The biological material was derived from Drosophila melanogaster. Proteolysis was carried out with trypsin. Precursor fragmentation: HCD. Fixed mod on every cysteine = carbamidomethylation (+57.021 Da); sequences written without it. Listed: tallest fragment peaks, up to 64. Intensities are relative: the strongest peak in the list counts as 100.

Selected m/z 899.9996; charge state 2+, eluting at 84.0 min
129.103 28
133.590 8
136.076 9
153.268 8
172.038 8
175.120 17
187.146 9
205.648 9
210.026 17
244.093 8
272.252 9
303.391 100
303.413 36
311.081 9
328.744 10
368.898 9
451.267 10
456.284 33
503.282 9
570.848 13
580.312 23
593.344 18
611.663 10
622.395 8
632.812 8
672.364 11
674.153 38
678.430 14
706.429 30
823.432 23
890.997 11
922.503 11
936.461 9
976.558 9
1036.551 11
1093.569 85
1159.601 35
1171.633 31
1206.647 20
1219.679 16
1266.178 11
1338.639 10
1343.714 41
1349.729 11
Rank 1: KLVDHIGNVKDELYR
Chance of being right: 0.99
Formula: C80H131N23O24
Error: +6.1 ppm
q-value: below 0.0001
Protein match: MICOS complex subunit Mic60 (Mitofilin, P91928)
Residues: 327-341
Protein's organism: Drosophila melanogaster
What each peak is:
  136.076 imm(Y)
  175.120 y1
  451.267 y3
  456.284 b4
  580.312 y4
  593.344 b5
  672.364 y11++
  678.430 a6
  706.429 b6
  823.432 y6
  890.997 parent-H2O++
  922.503 y7
  976.558 b9
  1036.551 y8
  1093.569 y9
  1206.647 y10
  1219.679 b11
  1343.714 y11